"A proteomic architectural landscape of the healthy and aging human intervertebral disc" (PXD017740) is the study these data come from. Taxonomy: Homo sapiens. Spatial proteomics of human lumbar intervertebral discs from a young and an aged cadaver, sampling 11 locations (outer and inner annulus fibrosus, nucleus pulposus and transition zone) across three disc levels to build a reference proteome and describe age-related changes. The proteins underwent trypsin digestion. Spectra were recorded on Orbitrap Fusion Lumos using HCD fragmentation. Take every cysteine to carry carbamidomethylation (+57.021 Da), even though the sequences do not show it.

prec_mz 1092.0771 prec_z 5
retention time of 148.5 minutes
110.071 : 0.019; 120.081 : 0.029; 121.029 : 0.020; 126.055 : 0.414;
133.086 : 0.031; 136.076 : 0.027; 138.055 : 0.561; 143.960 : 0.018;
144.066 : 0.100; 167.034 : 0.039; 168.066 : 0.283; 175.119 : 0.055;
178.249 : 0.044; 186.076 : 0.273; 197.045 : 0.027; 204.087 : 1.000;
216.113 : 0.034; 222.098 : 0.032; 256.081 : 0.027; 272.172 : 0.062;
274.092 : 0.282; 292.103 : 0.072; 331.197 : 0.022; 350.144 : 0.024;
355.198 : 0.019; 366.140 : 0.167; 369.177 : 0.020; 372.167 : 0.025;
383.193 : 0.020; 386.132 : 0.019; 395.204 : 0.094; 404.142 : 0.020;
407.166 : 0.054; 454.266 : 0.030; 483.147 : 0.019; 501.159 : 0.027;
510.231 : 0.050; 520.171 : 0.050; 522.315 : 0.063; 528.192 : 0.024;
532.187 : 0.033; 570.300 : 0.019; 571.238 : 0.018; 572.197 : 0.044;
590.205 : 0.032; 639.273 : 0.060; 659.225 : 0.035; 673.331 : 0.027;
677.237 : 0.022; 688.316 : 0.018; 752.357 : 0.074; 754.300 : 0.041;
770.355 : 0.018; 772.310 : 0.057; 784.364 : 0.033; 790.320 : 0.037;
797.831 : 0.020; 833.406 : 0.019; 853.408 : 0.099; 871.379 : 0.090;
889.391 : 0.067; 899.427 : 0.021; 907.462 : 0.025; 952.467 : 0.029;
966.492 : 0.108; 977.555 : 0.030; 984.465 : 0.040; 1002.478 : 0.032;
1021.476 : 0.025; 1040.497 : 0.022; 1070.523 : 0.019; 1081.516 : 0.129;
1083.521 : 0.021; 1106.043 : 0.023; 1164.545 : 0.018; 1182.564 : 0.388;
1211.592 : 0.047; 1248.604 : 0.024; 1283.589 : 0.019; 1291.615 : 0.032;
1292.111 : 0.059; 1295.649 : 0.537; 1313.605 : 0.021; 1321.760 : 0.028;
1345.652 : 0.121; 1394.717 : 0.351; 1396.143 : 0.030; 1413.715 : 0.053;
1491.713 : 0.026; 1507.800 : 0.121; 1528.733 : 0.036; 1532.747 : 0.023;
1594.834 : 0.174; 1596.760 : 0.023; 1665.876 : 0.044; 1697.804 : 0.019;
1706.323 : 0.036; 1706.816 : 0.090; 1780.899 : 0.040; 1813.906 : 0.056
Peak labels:
mz,ion
175.119,y1+
522.315,y4+
977.555,y8+
1413.715,y12+
1528.733,y13+
833.406,y14++
1106.043,y19++
1211.592,y21++
1291.615,y22++
369.177,b4-NH3+
770.355,b7-NH3+
1164.545,b21-NH3++
138.055,oxonium HexNAc fragment
144.066,oxonium HexNAc fragment
168.066,oxonium HexNAc-2H2O
186.076,oxonium HexNAc-H2O
204.087,oxonium HexNAc
274.092,oxonium NeuAc-H2O
292.103,oxonium NeuAc
366.140,oxonium HexHexNAc
528.192,oxonium Hex2HexNAc
1313.605,Y4+++
1706.323,Y1++
110.071,imm. H
120.081,imm. F
1292.111,y22++ isotope
1706.816,Y1++ isotope
Sequence: IN(HexNAc5Hex4NeuAc2)GTQICPNDLVAFHDFSSDLENVPHLR with an M+2 precursor - 90%
Matched intensity: 43%; Backbone bonds with an ion: 9 of 27; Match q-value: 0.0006; Protein match: Prolargin (PRELP, P51888); Position in protein: 326-353; Protein's organism: Homo sapiens; Neutral mass: 5455.349 Da (M+2 peak); Residues whose order the peaks leave open: I1-I6, P8-N9, D10-F14, F17-D20, L21-V24, P25-L27